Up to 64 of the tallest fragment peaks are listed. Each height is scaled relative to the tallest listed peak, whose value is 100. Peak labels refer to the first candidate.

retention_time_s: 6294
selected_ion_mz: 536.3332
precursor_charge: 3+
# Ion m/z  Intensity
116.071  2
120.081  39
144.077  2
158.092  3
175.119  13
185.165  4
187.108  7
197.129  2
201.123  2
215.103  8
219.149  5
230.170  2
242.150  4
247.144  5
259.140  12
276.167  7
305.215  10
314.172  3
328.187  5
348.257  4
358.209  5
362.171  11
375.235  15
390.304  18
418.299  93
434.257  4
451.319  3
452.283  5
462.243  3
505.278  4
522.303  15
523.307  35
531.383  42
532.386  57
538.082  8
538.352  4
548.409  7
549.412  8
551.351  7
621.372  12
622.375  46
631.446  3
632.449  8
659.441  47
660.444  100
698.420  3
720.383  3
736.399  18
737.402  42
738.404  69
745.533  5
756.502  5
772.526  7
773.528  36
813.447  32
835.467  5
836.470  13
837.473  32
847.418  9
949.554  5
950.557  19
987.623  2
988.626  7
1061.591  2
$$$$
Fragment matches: 175.119 y1, 276.167 y2, 375.235 y3, 522.303 y4, 621.372 y5, 736.399 y6, 835.467 y7, 418.299 b1, 531.383 b2, 659.441 b3, 772.526 b4, 158.092 y1-17, 259.140 y2-17, 358.209 y3-17, 505.278 y4-17, 390.304 a1, 631.446 a3, 314.172 VDV internal, 328.187 LVD internal, 362.171 DVF internal, 120.081 imm(F), 305.215 tag ion
Proposed peptides:
1. [TMTpro]-ILQLVDVFVTR, very strong, 99%
Monoisotopic mass: 1605.9779 Da
Error: -0.1 ppm
Backbone bonds with an ion: 10 of 10
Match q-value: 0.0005
Neutral mass: 1605.978 Da
Termini: one end was not made by the enzyme

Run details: Sample source (organism): Rattus norvegicus. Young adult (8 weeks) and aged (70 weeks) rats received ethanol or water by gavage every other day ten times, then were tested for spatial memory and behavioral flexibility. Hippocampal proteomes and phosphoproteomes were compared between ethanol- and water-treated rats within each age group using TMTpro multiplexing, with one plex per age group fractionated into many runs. Experimental condition: material: hippocampus; time: aged (70 weeks old at start); tmt mix: ethanol gavage and water gavage rats; fraction: 4. Digestion protease: trypsin. MS instrument: Q Exactive HF.